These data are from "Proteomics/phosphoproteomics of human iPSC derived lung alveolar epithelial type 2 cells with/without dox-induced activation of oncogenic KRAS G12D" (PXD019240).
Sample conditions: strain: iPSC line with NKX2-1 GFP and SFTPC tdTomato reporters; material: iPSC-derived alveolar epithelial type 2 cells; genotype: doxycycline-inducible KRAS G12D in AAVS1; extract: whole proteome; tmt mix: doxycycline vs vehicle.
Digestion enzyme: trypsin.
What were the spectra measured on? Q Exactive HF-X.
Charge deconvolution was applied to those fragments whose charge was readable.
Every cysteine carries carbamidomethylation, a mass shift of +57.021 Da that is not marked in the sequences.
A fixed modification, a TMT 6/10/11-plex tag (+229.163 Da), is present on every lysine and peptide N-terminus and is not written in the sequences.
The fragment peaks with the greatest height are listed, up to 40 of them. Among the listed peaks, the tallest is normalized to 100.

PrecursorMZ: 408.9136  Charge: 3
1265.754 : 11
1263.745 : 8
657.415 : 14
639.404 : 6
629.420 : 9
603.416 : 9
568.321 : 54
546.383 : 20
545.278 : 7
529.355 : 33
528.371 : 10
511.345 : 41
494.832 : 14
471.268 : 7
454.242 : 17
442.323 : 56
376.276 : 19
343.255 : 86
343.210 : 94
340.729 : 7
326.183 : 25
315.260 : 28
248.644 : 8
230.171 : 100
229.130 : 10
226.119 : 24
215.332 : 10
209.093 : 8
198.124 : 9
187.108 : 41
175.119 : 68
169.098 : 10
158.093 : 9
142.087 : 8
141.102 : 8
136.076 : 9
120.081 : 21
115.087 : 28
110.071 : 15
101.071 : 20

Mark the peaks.
- 175.119: y1
- 343.210: y3
- 471.268: y4
- 568.321: y5
- 343.255: b1
- 442.323: b2
- 529.355: b3
- 657.415: b4
- 158.093: y1-17
- 229.130: y2-17
- 326.183: y3-17
- 454.242: y4-17
- 511.345: b3-18
- 639.404: b4-18
- 315.260: a1
- 629.420: a4
- 141.102: int. PA-28
- 169.098: int. PA
- 187.108: int. VS
- 198.124: int. QP-28
- 226.119: int. QP
- 101.071: imm. Q
- 230.171: cleaved tag

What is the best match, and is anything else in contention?
IVSQPQPAR
Estimated confidence: 99%

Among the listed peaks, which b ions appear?
b1, b2, b3 and b4.

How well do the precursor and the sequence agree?
We calculate m/z 408.9136, so the error is 0.0 ppm.